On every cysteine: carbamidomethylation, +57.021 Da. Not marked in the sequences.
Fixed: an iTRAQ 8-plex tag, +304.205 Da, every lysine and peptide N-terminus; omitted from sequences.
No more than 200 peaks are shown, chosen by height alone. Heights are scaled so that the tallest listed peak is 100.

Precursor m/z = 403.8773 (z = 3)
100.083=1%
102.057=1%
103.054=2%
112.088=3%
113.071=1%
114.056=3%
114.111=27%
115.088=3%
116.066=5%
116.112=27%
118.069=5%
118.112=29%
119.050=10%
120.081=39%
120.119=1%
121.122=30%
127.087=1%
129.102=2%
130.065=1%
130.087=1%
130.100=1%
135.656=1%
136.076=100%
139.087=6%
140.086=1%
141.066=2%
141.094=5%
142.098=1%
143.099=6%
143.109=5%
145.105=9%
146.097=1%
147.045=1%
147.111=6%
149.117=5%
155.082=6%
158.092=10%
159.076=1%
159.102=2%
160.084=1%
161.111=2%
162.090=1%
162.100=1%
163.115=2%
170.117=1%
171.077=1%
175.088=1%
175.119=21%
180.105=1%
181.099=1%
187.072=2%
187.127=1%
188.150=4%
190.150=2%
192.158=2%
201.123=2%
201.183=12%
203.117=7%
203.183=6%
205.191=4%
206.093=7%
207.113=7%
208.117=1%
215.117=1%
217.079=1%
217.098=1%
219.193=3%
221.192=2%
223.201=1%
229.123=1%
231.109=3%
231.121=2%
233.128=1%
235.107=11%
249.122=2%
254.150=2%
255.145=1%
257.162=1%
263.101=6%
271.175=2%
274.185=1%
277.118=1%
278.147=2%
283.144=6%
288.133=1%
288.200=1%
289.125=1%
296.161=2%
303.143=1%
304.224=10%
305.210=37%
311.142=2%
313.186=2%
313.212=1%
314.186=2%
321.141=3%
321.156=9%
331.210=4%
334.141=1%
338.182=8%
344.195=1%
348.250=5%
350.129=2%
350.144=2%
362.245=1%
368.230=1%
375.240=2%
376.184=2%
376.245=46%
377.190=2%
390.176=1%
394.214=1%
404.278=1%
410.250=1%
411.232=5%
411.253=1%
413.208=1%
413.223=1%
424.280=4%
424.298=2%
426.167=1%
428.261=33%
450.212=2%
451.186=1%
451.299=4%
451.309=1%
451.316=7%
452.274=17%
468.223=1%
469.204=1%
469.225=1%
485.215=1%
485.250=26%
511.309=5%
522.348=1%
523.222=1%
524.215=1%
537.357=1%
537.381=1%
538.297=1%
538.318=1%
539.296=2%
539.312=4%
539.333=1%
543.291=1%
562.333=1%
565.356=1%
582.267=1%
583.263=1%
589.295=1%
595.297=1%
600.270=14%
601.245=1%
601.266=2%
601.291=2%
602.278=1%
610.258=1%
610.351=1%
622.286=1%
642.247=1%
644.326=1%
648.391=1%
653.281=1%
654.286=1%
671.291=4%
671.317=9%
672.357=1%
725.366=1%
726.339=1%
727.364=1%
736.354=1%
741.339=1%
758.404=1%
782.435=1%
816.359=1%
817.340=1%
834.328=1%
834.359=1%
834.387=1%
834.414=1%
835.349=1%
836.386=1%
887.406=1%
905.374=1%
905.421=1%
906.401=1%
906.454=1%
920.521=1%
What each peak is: imm. R-NH3 112.09, reporter ion 114.11, reporter ion 116.11, reporter ion 118.11, reporter ion 120.12, reporter ion 121.12, imm. Y 136.08, y1-NH3 158.09, internal-AD-CO 159.08, y1 175.12, internal-AD 187.07, internal-YA-CO 207.11, internal-YA-CO 13C 208.12, internal-YA 235.11, internal-DF 263.10, intact tag 305.21, y2-NH3 321.16, internal-ADF 334.14, y2 338.18, a1 348.25, b1 376.25, internal-DFY 426.17, y3-NH3 468.22, y3 485.25, a2 511.31, b2 539.31, y4-H2O 582.27, y4 600.27, b3 610.35, y5-NH3 654.29, y5 671.32, b4 725.37, y6-H2O 816.36, y6-NH3 817.34, y6 834.39
Candidate: AYADFYR
Probability correct: 99%
Elemental formula: C50[13C]7H80N13[15N]O15
Explained intensity: 54%
Bonds covered: 6 of 6
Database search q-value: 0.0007
Precursor neutral mass: 1208.610 Da

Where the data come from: The sample material stems from Felis catus. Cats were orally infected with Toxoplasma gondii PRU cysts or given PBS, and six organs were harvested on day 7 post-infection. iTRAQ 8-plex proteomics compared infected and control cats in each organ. Experimental condition: time: 7 days post-infection. The digestion used trypsin. Instrument for these spectra: TripleTOF 5600.